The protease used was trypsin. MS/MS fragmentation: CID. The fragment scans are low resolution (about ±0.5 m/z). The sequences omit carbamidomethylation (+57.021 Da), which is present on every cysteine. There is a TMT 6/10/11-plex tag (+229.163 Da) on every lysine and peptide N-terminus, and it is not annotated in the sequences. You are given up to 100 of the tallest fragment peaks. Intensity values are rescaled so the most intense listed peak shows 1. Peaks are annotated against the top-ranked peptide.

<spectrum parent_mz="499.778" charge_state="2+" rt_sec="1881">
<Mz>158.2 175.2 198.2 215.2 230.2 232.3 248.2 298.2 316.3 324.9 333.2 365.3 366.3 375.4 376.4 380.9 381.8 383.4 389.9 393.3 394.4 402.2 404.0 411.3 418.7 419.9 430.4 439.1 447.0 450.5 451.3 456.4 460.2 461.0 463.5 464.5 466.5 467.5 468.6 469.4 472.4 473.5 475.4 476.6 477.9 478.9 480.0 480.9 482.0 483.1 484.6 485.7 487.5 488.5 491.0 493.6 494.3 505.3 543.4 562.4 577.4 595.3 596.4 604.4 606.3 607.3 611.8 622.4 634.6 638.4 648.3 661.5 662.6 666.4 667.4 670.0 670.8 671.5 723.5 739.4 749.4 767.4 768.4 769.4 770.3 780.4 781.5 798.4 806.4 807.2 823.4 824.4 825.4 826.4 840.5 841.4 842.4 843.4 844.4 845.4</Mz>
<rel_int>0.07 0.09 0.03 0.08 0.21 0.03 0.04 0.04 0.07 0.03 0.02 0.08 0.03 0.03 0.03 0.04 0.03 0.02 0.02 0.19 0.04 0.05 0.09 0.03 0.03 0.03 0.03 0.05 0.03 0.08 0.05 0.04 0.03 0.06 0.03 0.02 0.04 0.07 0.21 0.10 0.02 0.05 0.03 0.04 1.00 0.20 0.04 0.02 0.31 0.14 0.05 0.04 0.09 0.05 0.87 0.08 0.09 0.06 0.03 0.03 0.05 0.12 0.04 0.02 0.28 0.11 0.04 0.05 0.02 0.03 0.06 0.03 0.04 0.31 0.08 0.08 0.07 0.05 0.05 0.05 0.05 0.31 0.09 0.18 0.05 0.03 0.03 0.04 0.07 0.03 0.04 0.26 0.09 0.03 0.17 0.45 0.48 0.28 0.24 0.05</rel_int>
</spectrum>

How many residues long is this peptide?
Residues: 7.

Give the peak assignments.
175.2 = y1; 215.2 = y2-NH3; 333.2 = y3; 365.3 = a1; 393.3 = b1; 394.4 = b1 13C; 491.0 = prec-H2O++; 494.3 = b2; 505.3 = y5; 577.4 = b3-H2O; 595.3 = b3; 596.4 = b3 13C; 606.3 = y6; 607.3 = y6 13C; 648.3 = b4-H2O; 666.4 = b4; 667.4 = b4 13C; 749.4 = b5-H2O; 767.4 = b5; 768.4 = b5 13C; 806.4 = b6-H2O; 807.2 = b6-H2O 13C; 824.4 = b6; 825.4 = b6 13C

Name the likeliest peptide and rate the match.
YTTATGR (secure)

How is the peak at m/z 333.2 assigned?
m/z 333.2 is labelled y3, which refers to the last 3 residues (TGR), charge 1+.

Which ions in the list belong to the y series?
y1, y3, y5 and y6.

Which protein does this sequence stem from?
Methylcrotonoyl-CoA carboxylase subunit alpha, mitochondrial (MCCC1, Q96RQ3), residues 41 to 47.

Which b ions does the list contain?
b1, b2, b3, b4, b5 and b6.